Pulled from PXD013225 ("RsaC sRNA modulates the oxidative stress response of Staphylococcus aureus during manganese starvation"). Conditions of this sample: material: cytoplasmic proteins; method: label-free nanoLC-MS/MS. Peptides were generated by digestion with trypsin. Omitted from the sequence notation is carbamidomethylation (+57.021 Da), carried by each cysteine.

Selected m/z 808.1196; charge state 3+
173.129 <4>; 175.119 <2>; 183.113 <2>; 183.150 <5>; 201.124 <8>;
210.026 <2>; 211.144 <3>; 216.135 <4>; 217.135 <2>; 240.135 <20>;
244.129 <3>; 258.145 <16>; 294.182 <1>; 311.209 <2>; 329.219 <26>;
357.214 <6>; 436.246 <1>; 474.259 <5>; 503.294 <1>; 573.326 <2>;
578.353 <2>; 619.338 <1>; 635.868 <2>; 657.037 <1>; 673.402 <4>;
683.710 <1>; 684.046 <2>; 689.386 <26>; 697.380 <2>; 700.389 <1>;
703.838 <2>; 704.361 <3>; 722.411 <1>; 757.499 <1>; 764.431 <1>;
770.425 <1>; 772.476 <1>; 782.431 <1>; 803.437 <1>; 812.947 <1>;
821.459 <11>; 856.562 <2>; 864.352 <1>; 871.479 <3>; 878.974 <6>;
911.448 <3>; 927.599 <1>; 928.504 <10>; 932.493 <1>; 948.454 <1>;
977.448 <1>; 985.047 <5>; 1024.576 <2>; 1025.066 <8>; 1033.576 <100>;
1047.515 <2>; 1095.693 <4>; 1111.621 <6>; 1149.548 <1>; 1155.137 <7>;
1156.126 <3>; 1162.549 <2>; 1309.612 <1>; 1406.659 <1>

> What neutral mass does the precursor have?
By the relation M = (m/z − 1.00728) × 3, M is 2421.337 Da.

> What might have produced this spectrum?
ISGVPIVDNKEDRNLVGILTNR
Chance of being right: 99%

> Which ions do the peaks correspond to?
173.13: a2+, 175.12: y1+, 183.11: b2-H2O+, 183.15: int. PI-CO, 201.12: b2+, 211.14: int. PI, 240.14: b3-H2O+, 244.13: int. SGV, 258.15: b3+, 329.22: a4+, 357.21: b4+, 503.29: y4+, 578.35: y10++, 635.87: y11++, 673.40: y6+, 700.39: y12++, 722.41: y19+++, 764.43: y13++, 770.43: y21+++, 772.48: y7+, 812.95: y14-NH3++, 821.46: y14++, 878.97: y15++, 928.50: y16++, 985.05: y17++, 1024.58: y18-H2O++, 1025.07: y18-NH3++, 1033.58: y18++, 1111.62: y20++, 1155.14: y21++
Probable co-eluting peptide: DTDRDNFLTAEEAKEYGLIDEVMVPETK [z=4] - 474.26: y4+, 573.33: y5+, 803.44: y7+, 864.35: b7+